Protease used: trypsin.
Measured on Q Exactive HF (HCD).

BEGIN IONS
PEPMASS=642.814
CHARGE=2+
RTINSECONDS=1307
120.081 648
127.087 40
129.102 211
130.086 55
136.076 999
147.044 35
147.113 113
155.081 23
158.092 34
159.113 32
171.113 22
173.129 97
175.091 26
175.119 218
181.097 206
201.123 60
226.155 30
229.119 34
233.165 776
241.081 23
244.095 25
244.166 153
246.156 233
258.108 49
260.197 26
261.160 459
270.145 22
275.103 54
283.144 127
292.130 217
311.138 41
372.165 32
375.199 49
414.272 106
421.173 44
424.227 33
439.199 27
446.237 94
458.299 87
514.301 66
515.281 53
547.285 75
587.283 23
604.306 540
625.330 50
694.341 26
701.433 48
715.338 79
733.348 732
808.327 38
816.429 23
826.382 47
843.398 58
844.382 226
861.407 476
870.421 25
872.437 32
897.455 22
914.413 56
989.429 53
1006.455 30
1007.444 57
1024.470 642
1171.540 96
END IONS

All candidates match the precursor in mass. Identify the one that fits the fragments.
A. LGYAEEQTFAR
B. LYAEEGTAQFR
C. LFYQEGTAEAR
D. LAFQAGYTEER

C (LFYQEGTAEAR).

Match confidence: 0.99
Annotated peaks:
- Imm-F, 120.08
- Imm-Y, 136.08
- y1-17, 158.09
- y1, 175.12
- a2, 233.17
- y2, 246.16
- int(QE), 258.11
- b2, 261.16
- int(FY-28), 283.14
- int(YQ), 292.13
- int(FY), 311.14
- y3, 375.20
- int(YQE), 421.17
- b3, 424.23
- int(FYQ), 439.20
- y4, 446.24
- y5, 547.29
- y6-17, 587.28
- y6, 604.31
- y7-18, 715.34
- y7, 733.35
- y8-18, 843.40
- y8-17, 844.38
- y8, 861.41
- y9-18, 1006.46
- y9-17, 1007.44
- y9, 1024.47
- y10, 1171.54